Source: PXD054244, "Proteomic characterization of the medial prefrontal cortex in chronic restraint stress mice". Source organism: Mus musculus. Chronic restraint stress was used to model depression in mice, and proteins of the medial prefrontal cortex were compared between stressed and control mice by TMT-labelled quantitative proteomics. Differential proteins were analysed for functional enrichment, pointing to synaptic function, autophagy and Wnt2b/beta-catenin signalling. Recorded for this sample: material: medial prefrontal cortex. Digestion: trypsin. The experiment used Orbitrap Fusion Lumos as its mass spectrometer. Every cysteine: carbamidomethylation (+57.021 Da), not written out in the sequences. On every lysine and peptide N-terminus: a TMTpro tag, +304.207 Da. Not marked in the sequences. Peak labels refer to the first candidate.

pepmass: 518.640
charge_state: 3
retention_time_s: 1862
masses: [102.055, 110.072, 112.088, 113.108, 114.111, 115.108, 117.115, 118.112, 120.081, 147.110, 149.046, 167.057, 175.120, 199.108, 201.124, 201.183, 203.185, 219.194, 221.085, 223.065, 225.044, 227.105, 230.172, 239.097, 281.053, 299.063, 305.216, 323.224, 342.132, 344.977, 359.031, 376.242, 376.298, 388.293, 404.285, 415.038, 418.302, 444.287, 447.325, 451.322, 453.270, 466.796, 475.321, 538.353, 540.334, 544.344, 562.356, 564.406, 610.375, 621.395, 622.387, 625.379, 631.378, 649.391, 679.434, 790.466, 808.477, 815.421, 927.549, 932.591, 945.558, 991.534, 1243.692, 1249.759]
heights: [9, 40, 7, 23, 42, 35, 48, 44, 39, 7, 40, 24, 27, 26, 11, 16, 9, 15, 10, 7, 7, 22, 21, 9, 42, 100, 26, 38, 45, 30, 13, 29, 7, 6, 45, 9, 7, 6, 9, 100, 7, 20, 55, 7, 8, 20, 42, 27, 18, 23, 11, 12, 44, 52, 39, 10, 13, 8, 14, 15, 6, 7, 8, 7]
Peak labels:
y1+ +K 451.32
y2+ +L 564.41
y3+ +D 679.43
y4+ +E 808.48
y5++ +P 453.27
b1+ +V 404.29
b2+ +A 475.32
b3+ +S 562.36
b4+ +S 649.39
y4-H2O+ 790.47
b3-H2O+ 544.34
b4-H2O+ 631.38
a2+ 447.33
a4+ 621.40
int. PED 342.13
immonium E 102.06
tag ion 305.22
Best hit: VASSPEDLK [very high, 99%]
Calculated monoisotopic mass: 1552.8958 Da
Bond coverage: 8 of 8
Protein match: Small ribosomal subunit protein mS27 (Mrps27, Q8BK72)
Position in protein: 266-274
Order taken from the database: none